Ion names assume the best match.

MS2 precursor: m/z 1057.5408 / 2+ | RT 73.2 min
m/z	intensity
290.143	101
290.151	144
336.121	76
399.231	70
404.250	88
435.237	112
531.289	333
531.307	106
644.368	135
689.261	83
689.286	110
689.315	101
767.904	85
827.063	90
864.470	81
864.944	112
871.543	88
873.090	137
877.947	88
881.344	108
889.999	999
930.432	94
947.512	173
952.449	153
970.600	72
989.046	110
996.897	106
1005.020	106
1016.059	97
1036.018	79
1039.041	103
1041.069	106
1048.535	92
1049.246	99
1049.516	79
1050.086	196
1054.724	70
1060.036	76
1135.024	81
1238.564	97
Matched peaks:
y2	290.143
y4	531.289
y5	644.368
y15²⁺	889.999
y16²⁺	947.512
b3	336.121
b6	689.286
prec-H2O²⁺	1048.535
Proposed peptides:
- GYDPQQNLNDVLLLQLDR [0.50]
- anything else [0.50]
Observed mass: 2113.067 Da

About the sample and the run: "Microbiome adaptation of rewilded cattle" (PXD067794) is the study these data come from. The sample is from Bos taurus. Experimental condition: material: feces; setting: rewilded free-ranging herd, forest and coastal foraging; extract: microbial cell protein, in-gel tryptic digest. The digest was prepared with trypsin. These spectra were measured on timsTOF Pro.